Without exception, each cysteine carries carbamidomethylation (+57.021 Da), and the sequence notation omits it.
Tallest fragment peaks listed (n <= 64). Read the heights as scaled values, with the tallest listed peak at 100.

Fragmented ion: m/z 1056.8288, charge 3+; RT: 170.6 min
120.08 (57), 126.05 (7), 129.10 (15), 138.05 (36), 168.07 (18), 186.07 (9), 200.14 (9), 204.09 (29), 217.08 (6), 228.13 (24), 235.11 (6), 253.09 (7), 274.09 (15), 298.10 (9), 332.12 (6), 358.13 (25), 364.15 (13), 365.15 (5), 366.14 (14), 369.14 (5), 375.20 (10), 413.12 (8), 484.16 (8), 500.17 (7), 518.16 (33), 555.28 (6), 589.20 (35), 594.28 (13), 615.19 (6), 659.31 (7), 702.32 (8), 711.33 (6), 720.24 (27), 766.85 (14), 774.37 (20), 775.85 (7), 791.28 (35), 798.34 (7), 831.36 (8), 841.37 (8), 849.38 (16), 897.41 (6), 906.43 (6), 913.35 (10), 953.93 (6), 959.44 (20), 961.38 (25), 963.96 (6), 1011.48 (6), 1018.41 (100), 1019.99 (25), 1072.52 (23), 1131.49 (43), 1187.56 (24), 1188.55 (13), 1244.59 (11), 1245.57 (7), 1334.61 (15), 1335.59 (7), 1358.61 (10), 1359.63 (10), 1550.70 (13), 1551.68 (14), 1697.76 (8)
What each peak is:
F immonium	120.08
int(LN-28)	200.14
int(DT)	217.08
int(LN)	228.13
int(FS)	235.11
int(HD)	253.09
int(CH)	298.10
y3	358.13
int(FSE)	364.15
int(ACH)	369.14
int(FLN)	375.20
int(CHD)	413.12
int(ACHD)	484.16
y4	518.16
b5-17	555.28
y5	589.20
b11(2+)	594.28
b13-18(2+)	702.32
b13(2+)	711.33
y6	720.24
b14-18(2+)	766.85
b7	774.37
b14(2+)	775.85
y7	791.28
b15(2+)	849.38
b16-17(2+)	897.41
b17-18(2+)	953.93
b9	959.44
y9	961.38
y10	1018.41
b10	1072.52
y11	1131.49
b11	1187.56
y12	1244.59
b12	1334.61
y13	1358.61
b14	1550.70
b15	1697.76
Best hit: KLDTNSDGQLDFSEFLNLIGGLAMACHDS
ID confidence: almost certain, 99%
Other contenders: nothing close
Mods: only the fixed ones | Elemental formula: C135H210N36O48S2 | Precursor mass error: +3.3 ppm | Intensity explained: 70% | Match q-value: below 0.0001 | Source protein: Protein S100-A11 (S100A11, P31949) | Neutral mass: 3167.465 Da

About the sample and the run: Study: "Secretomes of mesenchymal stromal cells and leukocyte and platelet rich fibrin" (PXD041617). Sampled organism(s): Homo sapiens. Experimental condition: material: L-PRF conditioned medium; extract: conditioned medium, 3 kDa ultrafiltration. The sample was digested using trypsin. How were the spectra acquired? On LTQ Orbitrap Elite, using HCD.